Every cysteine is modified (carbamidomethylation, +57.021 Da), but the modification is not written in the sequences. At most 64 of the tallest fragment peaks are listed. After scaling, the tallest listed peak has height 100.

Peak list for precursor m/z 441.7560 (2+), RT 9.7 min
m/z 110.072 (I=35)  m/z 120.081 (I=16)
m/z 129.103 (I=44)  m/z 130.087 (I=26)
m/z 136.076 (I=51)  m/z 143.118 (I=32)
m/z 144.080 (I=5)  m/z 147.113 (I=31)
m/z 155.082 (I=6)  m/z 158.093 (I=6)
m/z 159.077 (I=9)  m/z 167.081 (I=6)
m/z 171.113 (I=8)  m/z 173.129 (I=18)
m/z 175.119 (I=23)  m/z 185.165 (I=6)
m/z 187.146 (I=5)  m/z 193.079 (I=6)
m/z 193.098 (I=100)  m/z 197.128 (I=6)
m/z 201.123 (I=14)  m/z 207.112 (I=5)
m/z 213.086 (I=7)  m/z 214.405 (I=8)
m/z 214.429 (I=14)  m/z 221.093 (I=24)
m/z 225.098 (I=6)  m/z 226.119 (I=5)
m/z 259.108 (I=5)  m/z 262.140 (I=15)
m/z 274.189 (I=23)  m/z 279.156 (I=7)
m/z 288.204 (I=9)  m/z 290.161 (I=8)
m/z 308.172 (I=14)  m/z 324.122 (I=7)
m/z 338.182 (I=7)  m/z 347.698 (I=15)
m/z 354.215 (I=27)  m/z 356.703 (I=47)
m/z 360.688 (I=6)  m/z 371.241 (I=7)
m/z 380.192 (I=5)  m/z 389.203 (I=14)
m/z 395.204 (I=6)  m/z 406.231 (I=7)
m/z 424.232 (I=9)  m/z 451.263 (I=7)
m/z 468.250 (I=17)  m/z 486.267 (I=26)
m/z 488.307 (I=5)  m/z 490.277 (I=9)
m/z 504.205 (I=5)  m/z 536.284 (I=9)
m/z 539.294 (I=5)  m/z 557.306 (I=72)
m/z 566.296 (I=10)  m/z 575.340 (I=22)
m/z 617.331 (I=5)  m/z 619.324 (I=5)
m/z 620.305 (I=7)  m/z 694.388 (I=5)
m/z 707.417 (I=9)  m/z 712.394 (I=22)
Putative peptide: AVHSIIDK
Match confidence: 0.99
Also possible: nothing close
Mass error: +0.4 ppm; Matched intensity: 35%; Bond coverage: 5 of 7; Organism: Danio rerio; Order not fixed by the main ion series: A1-V2
Peak identities:
  110.07 imm H
  129.10 y1-H2O
  130.09 y1-NH3
  143.12 a2
  147.11 y1
  171.11 b2
  262.14 y2
  290.16 b3-H2O
  308.17 b3
  338.18 internal HSI
  347.70 y6-H2O^2
  356.70 y6^2
  395.20 b4
  488.31 y4
  490.28 b5-H2O
  575.34 y5
  694.39 y6-H2O
  712.39 y6

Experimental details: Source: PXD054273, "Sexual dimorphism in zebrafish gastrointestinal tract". The sample was taken from Danio rerio. Sample details: material: gastrointestinal tract. Enzymatic digestion was performed using trypsin. Precursors were fragmented using HCD; instrument: Q Exactive HF.